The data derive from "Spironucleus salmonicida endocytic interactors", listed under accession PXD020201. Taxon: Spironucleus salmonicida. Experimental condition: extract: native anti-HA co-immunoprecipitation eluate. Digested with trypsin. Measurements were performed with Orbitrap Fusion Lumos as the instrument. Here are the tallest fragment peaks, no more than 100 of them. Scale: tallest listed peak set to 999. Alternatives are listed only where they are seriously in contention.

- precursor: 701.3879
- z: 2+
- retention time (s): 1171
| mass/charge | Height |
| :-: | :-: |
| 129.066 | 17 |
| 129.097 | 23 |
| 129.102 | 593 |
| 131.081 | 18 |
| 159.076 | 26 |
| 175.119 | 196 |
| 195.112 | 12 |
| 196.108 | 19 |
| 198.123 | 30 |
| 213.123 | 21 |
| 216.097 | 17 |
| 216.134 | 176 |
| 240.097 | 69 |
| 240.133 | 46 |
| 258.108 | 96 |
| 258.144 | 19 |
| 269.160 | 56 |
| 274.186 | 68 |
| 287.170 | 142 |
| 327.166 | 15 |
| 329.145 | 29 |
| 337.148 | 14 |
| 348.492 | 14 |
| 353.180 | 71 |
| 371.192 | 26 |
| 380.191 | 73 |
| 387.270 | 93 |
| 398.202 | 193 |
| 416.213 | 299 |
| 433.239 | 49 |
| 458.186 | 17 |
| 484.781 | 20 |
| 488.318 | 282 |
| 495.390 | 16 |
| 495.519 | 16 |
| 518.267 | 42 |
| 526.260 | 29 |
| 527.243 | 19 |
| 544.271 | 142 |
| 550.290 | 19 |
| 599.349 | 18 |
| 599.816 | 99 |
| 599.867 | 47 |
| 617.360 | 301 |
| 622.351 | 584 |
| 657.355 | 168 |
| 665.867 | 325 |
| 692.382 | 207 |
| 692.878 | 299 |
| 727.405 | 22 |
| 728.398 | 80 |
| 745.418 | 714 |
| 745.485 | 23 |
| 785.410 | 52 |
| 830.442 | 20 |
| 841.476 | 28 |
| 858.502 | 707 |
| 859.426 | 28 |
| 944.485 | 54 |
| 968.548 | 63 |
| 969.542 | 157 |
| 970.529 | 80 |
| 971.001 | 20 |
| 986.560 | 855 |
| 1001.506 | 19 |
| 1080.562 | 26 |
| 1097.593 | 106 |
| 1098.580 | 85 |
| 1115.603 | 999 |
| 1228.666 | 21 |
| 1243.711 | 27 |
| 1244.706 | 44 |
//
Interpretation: ASKEQLQETLVR (0.99)
Modified residues: none
Formula: C59H104N18O21
Theoretical neutral mass: 1400.7623 Da
Mass error: -0.8 ppm
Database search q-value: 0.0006
Organism: Spironucleus salmonicida
Precursor neutral mass: 1400.761 Da
Order not fixed by the main ion series: none
Explained peaks: 175.119 y1+, 274.186 y2+, 387.270 y3+, 488.318 y4+, 617.360 y5+, 745.418 y6+, 858.502 y7+, 986.560 y8+, 1115.603 y9+, 622.351 y10++, 665.867 y11++, 159.076 b2+, 287.170 b3+, 416.213 b4+, 544.271 b5+, 657.355 b6+, 785.410 b7+, 599.349 y5-H2O+, 727.405 y6-H2O+, 728.398 y6-NH3+, 841.476 y7-NH3+, 968.548 y8-H2O+, 969.542 y8-NH3+, 484.781 y8-H2O++, 1097.593 y9-H2O+, 1098.580 y9-NH3+, 269.160 b3-H2O+, 398.202 b4-H2O+, 526.260 b5-H2O+, 527.243 b5-NH3+, 131.081 a2+, 692.382 parent-H2O++, 692.878 parent-NH3++, 198.123 int SK-H2O, 216.134 int SK, 240.097 int EQ-H2O, 240.133 int KE-H2O, 258.108 int EQ, 258.144 int KE, 353.180 int EQL-H2O, 371.192 int EQL